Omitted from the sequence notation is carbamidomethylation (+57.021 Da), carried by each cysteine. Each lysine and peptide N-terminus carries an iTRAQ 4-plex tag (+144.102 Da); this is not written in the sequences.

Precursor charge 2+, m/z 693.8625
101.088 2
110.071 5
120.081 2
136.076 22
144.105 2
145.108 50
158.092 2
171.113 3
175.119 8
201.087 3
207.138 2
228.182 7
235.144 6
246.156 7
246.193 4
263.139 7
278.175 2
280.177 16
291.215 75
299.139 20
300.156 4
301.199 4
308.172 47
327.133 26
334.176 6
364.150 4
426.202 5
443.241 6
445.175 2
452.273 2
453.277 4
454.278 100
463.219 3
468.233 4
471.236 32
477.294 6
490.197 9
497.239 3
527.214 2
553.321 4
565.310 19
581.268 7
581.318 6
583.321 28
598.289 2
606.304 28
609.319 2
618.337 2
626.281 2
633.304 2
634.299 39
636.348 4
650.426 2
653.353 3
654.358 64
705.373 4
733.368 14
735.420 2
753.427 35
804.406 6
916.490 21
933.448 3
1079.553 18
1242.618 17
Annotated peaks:
291.215	y(1) +K
454.278	y(2) +Y
583.321	y(3) +E
654.358	y(4) +A
753.427	y(5) +V
916.490	y(6) +Y
1079.553	y(7) +Y
308.172	b(1) +Y
471.236	b(2) +Y
634.299	b(3) +Y
733.368	b(4) +V
804.406	b(5) +A
933.448	b(6) +E
565.310	y(3)-H2O
636.348	y(4)-H2O
735.420	y(5)-H2O
280.177	a(1)
443.241	a(2)
606.304	a(3)
705.373	a(4)
171.113	internal-VA
201.087	internal-AE
235.144	internal-YV-CO
263.139	internal-YV
299.139	internal-YY-CO
300.156	internal-VAE
327.133	internal-YY
334.176	internal-YVA
364.150	internal-AEY
426.202	internal-YYV
463.219	internal-YVAE
497.239	internal-YYVA
136.076	Y immonium
145.108	cleaved tag
Candidates, best first:
- YYYVAEYK, very strong
Modified residues: only the fixed ones
Monoisotopic mass: 1385.7111 Da
Explained intensity: 85%
Bonds covered: 7 of 7
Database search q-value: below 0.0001
Organism: Mus musculus
Order taken from the database: none

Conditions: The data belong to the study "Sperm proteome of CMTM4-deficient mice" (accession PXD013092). The sample was taken from Mus musculus. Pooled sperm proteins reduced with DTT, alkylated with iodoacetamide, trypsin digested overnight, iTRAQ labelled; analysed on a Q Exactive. Peptides were generated by digestion with trypsin. The peptides were measured on Q Exactive.